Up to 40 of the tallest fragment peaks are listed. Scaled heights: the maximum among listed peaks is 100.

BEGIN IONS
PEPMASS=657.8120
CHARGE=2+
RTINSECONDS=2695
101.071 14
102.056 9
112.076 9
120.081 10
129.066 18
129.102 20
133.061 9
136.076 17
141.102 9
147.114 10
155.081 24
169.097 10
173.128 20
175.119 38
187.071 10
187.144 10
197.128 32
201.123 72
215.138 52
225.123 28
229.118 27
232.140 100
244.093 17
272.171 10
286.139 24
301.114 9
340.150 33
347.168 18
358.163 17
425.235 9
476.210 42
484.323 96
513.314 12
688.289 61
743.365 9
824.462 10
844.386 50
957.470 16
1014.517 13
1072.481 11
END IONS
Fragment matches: 175.119: y1+; 232.140: y2+; 347.168: y3+; 476.210: y4+; 688.289: y6+; 844.386: y8+; 957.470: y9+; 1072.481: y10+; 358.163: b3+; 225.123: b2-H2O+; 340.150: b3-H2O+; 102.056: a1+; 215.138: a2+; 197.128: internal VP; 201.123: internal ID-CO; 229.118: internal ID; 286.139: internal DIG
Hits:
1. EIDIGVPDEN[Deamidated]GR 0.99
Chemical formula: C54H87N15O23
Monoisotopic mass: 1313.6099 Da
Precursor mass error: -0.4 ppm
Bond coverage: 8 of 11
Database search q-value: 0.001
Source protein: Cell division cycle protein 48 (hCdc48, B5Y3R0)
Position in protein: 363-374
Taxon: Phaeodactylum tricornutum
Residues whose order the peaks leave open: E1-I2, G5-V6, P7-D8

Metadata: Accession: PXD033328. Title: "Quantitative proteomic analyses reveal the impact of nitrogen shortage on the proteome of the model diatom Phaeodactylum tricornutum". The biological material was derived from Phaeodactylum tricornutum. Sample conditions: strain: Pt1 CCMP2561; material: cells; time: 7 days. Proteins were subjected to digestion with trypsin. Spectra from Q Exactive HF, fragmentation method HCD.